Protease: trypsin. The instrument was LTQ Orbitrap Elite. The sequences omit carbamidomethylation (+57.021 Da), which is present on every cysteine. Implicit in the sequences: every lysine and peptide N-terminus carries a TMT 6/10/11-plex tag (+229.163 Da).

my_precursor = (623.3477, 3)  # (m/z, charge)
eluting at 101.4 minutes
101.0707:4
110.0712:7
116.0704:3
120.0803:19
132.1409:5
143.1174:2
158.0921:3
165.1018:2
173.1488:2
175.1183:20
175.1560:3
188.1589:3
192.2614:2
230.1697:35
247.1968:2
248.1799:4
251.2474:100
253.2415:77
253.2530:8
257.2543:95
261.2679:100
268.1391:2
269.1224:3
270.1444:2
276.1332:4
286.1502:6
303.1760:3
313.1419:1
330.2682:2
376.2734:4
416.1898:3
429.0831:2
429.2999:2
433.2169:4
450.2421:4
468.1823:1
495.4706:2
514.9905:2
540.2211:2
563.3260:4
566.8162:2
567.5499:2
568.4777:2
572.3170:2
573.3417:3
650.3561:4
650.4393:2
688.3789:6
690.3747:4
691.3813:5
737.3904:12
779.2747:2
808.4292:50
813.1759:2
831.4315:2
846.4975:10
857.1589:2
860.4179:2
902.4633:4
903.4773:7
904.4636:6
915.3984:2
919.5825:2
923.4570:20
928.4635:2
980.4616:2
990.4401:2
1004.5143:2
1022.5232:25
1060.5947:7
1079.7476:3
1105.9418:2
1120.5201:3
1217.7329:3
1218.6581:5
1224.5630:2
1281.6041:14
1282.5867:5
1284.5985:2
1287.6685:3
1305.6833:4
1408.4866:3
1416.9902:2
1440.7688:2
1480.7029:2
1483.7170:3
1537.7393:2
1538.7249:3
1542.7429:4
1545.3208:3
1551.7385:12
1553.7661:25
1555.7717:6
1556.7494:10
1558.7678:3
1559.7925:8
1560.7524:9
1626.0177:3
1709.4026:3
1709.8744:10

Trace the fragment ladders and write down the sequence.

The precursor at m/z 623.3477 with charge 3+ has a neutral mass of 1867.021 Da.

y ions: C-terminus first, starting mass water plus a proton (19.018):
y1 175.1183: +156.1005 = R
y2 303.1760: +128.0577 = Q
y3 450.2421: +147.0661 = F
y4 563.3260: +113.0839 = L/I
y5 650.3561: +87.0301 = S
y6 737.3904: +87.0343 = S
y7 808.4292: +71.0388 = A
y8 923.4570: +115.0278 = D
y9 1022.5232: +99.0662 = V
y11 1224.5630: +202.0398 = tentatively D + S, order unknown
y12 1281.6041: +57.0411 = G
Gap between the last y ion and the whole peptide (MH+): 586.42 = K(+229.16) with the terminal +229.16

b ions read from the N-terminal end; the starting point is a proton (1.007):
b 846.4975: +845.4902 = residues left unassigned
b 1060.5947: +214.0972 = tentatively D + V, order unknown
b 1218.6581: +158.0634 = tentatively A + S, or G + T, order unknown
b 1305.6833: +87.0252 = S

So far the sequence reads KG[202.0398 Da]VDASSLFQR, with masses in place of the unread parts. L = Leu or Ile.

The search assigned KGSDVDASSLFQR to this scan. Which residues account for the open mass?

Gap 202.0398 -> SD (202.059)
The whole peptide comes to 1867.021 Da, against 1867.021 measured.

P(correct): 0.99
Annotation: 101.0707 = Q immonium; 120.0803 = F immonium; 158.0921 = y1-NH3; 175.1183 = y1; 230.1697 = cleaved tag; 286.1502 = y2-NH3; 303.1760 = y2; 433.2169 = y3-NH3; 450.2421 = y3; 563.3260 = y4; 650.3561 = y5; 737.3904 = y6; 808.4292 = y7; 846.4975 = b4; 923.4570 = y8; 1004.5143 = y9-H2O; 1022.5232 = y9; 1060.5947 = b6; 1120.5201 = y10-NH3; 1218.6581 = b8; 1224.5630 = y11; 1281.6041 = y12; 1287.6685 = b9-H2O; 1305.6833 = b9